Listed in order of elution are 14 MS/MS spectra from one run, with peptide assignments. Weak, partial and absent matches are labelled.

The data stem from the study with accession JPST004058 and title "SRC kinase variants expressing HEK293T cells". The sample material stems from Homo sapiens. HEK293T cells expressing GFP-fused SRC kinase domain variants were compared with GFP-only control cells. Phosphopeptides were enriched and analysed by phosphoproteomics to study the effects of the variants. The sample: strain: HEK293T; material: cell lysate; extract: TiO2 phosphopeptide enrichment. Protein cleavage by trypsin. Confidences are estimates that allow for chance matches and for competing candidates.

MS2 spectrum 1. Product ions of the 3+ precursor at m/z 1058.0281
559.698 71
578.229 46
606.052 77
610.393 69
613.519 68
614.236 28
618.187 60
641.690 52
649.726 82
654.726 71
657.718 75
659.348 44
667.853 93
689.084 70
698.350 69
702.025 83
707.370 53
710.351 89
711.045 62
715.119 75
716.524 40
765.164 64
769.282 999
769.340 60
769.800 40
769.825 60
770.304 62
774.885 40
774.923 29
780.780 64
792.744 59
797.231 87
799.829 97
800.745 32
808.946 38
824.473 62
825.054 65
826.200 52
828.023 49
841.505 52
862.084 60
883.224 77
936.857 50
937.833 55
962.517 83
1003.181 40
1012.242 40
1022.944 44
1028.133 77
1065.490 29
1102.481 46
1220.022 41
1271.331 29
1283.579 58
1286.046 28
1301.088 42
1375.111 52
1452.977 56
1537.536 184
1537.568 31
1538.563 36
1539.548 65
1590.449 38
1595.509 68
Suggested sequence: no reliable match

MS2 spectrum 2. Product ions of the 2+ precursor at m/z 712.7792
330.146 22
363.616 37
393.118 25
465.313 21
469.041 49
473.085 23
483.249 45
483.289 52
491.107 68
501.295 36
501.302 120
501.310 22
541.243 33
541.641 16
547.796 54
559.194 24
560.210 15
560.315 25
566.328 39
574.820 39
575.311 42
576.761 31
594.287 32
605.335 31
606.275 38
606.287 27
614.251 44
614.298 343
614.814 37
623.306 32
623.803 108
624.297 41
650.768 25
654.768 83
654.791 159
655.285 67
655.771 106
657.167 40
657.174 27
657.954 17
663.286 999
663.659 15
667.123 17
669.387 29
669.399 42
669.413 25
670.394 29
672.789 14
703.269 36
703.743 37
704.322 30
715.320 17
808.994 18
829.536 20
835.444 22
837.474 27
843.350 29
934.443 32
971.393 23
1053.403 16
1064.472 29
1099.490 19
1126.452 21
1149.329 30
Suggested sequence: unassigned

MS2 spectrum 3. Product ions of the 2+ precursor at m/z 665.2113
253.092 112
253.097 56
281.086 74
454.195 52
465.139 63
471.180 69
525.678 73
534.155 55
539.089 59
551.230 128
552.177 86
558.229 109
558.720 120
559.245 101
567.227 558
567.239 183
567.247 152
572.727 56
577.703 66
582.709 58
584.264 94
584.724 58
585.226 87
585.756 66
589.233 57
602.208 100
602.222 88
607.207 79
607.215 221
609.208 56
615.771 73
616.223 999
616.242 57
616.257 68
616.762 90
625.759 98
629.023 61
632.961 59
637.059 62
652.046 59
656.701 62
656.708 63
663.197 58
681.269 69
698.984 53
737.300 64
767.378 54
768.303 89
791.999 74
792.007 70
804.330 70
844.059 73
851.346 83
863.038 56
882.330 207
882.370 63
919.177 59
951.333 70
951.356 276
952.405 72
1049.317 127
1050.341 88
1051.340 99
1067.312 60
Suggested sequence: S[+79.9663]LS[+79.9663]DSESDDSK - 95%
Interpreted peaks: 253.097 [a2], 281.086 [b2], 465.139 [b4-H3PO4], 551.230 [y5], 552.177 [b5-H3PO4], 616.223 [parent-H3PO4^2], 656.701 [parent-NH3^2], 882.330 [y8], 951.356 [y9-H3PO4], 1049.317 [y9]

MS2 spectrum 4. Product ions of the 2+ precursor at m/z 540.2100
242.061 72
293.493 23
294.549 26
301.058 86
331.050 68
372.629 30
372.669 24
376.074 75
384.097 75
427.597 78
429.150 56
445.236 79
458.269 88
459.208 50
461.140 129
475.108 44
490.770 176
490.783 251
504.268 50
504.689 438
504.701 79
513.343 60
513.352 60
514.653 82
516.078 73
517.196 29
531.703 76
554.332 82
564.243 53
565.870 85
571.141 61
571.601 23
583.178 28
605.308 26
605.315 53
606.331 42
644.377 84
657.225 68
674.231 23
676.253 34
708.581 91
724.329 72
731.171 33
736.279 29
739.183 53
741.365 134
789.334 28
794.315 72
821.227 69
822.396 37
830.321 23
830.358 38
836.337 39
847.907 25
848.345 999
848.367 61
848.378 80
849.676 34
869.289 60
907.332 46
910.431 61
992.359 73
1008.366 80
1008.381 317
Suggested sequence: AC[+57.0215]Y[+79.9663]EESLK - 90%
Interpreted peaks: 458.269 [y4-H2O], 459.208 [EESL internal], 475.108 [b3], 504.689 [y7^2], 531.703 [parent-NH3^2], 605.315 [y5], 830.321 [y6-H2O], 848.345 [y6], 1008.381 [y7]

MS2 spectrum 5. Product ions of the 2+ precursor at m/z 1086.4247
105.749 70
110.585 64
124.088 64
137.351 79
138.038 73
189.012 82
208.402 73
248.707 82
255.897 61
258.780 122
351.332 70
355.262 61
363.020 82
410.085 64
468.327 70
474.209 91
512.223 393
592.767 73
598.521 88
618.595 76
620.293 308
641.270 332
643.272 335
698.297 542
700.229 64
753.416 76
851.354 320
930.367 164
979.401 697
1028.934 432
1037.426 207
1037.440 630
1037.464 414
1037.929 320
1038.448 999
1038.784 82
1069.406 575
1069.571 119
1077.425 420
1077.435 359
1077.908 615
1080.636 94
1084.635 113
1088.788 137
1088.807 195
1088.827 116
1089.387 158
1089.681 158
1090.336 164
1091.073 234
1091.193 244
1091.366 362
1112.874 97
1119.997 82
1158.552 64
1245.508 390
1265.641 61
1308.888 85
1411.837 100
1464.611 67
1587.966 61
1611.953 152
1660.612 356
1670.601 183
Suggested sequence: TLHC[+57.0215]EGTEINS[+79.9663]DDEQESK - 35% / TLHC[+57.0215]EGTEINSDDEQES[+79.9663]K - 30% / TLHC[+57.0215]EGT[+79.9663]EINSDDEQESK - 20%
The doubt is over which residue is modified.
Interpreted peaks for the first candidate: 512.223 [b4], 620.293 [y5], 641.270 [b5], 698.297 [b6], 930.367 [y16-H3PO4^2], 1037.440 [parent-H3PO4^2], 1077.425 [parent-H2O^2], 1077.908 [parent-NH3^2], 1660.612 [y14]

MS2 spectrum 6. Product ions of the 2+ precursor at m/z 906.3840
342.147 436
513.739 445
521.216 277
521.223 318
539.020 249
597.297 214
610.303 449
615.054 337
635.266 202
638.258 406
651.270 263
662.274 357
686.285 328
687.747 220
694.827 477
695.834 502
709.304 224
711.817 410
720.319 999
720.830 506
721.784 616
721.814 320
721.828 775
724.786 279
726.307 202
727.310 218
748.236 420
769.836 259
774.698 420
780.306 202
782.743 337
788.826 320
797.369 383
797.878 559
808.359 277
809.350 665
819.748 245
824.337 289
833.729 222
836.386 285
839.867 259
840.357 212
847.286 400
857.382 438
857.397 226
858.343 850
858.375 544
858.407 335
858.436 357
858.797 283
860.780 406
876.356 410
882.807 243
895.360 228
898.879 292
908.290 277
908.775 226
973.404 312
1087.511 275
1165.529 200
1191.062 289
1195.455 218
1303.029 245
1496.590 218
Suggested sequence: ENEPQQM[+15.9949]VS[+79.9663]PSNSLR - 55% / other - 45%
Interpreted peaks: 711.817 [y12-NH3^2], 720.319 [y12^2], 726.307 [b6], 840.357 [y7], 857.397 [parent-H3PO4^2]

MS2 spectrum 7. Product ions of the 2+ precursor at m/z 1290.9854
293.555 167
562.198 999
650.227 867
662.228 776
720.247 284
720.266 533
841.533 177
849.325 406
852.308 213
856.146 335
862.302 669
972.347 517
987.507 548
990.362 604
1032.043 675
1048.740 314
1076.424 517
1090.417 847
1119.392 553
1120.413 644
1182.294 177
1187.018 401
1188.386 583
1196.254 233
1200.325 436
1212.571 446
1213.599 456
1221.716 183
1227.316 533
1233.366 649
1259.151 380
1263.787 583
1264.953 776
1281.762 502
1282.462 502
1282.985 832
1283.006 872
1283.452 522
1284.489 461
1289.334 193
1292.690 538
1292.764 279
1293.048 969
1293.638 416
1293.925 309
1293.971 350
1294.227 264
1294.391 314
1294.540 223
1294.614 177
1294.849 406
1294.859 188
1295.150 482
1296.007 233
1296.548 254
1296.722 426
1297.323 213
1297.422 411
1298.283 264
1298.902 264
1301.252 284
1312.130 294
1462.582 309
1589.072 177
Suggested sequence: TEGDEEAEEEQEENLEASGDY[+79.9663]K - 60% / other - 40%
Interpreted peaks: 562.198 [y4], 720.266 [y6], 849.325 [y7], 852.308 [y14-NH3^2], 972.347 [b9-H2O], 990.362 [b9], 1076.424 [y9], 1119.392 [b10], 1282.462 [parent-NH3^2], 1462.582 [y12]

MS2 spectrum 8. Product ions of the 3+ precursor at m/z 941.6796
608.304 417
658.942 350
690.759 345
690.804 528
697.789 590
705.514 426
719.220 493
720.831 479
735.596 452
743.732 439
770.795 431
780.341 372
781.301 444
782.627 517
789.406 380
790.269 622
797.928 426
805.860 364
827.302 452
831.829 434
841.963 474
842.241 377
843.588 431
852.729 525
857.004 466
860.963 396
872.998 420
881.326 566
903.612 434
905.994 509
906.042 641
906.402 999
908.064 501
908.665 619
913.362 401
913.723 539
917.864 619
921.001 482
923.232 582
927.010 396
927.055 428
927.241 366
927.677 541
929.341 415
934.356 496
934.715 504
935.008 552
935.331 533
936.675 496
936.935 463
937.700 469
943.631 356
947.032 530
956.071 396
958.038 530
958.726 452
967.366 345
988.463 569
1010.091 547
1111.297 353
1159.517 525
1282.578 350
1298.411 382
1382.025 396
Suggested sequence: unidentified

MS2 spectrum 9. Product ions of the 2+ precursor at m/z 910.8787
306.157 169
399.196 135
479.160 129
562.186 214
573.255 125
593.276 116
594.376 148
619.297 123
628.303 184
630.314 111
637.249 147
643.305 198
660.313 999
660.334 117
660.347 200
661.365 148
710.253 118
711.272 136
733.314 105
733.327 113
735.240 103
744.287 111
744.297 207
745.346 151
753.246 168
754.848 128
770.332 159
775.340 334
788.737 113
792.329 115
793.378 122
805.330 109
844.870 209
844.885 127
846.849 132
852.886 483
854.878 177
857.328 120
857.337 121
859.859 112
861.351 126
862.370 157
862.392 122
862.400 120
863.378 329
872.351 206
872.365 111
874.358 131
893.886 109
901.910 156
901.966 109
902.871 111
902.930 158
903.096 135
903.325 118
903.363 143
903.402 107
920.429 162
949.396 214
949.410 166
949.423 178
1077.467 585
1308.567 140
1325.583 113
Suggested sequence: QSS[+79.9663]LTFQSSDPEQMR - 55% / QS[+79.9663]SLTFQSSDPEQMR - 40%
The doubt is over which residue is modified.
Interpreted peaks for the first candidate: 306.157 [y2], 479.160 [b4-NH3], 660.313 [y5], 744.297 [b6], 775.340 [y6], 846.849 [y14^2], 862.370 [y7], 872.351 [b7], 949.410 [y8], 1077.467 [y9], 1308.567 [y11-NH3], 1325.583 [y11]

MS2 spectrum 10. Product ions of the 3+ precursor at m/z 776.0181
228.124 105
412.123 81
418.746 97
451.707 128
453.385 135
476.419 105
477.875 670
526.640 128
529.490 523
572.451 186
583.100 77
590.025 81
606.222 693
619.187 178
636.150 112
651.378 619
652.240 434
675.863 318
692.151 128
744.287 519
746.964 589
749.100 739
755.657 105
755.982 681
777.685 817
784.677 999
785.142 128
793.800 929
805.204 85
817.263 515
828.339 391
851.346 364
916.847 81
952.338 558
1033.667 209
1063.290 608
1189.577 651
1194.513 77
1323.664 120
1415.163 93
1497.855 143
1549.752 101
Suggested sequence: no reliable match

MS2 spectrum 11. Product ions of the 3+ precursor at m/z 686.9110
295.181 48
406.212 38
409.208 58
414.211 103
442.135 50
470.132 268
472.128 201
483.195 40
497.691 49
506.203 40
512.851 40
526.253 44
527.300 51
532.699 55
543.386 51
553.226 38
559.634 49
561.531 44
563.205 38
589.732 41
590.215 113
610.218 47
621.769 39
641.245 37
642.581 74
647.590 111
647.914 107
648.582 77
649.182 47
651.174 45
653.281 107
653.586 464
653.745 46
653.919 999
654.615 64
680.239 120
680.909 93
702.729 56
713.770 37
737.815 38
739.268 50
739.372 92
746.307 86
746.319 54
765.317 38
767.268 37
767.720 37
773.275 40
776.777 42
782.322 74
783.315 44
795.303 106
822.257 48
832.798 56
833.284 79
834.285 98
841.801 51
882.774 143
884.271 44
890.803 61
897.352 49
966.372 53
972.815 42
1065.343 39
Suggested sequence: none found

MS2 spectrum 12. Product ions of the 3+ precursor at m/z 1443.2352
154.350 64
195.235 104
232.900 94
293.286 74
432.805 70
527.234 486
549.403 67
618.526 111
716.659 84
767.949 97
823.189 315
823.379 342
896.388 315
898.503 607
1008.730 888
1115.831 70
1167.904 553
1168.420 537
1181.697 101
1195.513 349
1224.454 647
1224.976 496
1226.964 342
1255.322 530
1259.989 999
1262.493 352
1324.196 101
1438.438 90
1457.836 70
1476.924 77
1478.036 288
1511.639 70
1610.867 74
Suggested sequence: unknown

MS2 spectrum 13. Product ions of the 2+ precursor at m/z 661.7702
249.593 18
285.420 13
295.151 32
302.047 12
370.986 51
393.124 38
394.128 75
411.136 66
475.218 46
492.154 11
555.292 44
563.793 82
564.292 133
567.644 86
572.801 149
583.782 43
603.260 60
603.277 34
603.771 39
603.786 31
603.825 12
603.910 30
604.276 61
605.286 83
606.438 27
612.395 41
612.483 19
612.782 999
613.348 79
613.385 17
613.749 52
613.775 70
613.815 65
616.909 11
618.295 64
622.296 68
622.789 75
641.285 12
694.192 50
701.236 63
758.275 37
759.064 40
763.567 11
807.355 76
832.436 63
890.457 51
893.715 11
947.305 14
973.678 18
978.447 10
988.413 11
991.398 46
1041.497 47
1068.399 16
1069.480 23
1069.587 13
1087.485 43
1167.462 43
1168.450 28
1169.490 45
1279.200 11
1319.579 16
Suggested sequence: none found

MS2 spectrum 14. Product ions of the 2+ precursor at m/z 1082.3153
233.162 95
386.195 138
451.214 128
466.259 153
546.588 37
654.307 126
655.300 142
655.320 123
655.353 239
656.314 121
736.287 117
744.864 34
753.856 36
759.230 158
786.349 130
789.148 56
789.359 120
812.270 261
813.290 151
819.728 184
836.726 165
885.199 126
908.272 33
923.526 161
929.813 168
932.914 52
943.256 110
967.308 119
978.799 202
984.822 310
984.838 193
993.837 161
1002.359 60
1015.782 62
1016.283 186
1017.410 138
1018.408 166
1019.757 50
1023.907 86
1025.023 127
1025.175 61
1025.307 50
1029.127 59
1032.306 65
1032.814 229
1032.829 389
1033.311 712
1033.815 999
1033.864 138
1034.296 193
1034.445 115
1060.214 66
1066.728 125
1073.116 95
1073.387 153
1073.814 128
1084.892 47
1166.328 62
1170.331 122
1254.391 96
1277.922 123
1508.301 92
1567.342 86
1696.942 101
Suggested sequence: unidentified